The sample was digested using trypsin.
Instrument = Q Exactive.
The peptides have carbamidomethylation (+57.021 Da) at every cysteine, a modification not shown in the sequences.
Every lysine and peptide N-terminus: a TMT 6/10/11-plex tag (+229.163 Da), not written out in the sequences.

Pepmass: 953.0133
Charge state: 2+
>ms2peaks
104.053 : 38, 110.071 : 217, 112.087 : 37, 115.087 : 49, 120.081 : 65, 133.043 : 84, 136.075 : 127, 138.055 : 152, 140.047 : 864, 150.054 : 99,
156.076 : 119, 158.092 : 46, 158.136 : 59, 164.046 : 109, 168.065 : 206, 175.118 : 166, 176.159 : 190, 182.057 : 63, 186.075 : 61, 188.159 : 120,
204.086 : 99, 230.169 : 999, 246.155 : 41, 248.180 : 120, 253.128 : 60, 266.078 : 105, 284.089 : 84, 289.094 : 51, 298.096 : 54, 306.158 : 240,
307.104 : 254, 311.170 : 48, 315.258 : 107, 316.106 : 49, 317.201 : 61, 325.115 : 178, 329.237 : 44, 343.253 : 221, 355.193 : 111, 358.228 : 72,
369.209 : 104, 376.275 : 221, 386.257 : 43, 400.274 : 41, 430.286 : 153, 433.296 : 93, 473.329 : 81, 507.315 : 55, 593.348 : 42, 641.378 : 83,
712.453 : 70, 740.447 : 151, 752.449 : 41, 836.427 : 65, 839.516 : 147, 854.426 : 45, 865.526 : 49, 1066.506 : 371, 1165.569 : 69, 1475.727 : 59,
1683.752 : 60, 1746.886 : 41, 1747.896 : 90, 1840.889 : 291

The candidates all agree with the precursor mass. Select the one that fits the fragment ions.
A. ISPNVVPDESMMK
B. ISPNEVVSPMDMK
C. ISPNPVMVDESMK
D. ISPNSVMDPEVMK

ISPNVVPDESMMK, listed as A. Compare the matched b and y ions: 11 for A, 6 for B, 6 for C and 6 for D.

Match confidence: 99%
Explained peaks: {"376.275": "y1 +K", "507.315": "y2 +M", "854.426": "y5 +ESM", "1066.506": "y7 +PD", "1165.569": "y8 +V", "1475.727": "y11 +PNV", "343.253": "b1 +I", "430.286": "b2 +S", "641.378": "b4 +PN", "740.447": "b5 +V", "839.516": "b6 +V", "315.258": "a1", "712.453": "a5", "311.170": "int(PNV)", "104.053": "immonium M", "230.169": "whole tag"}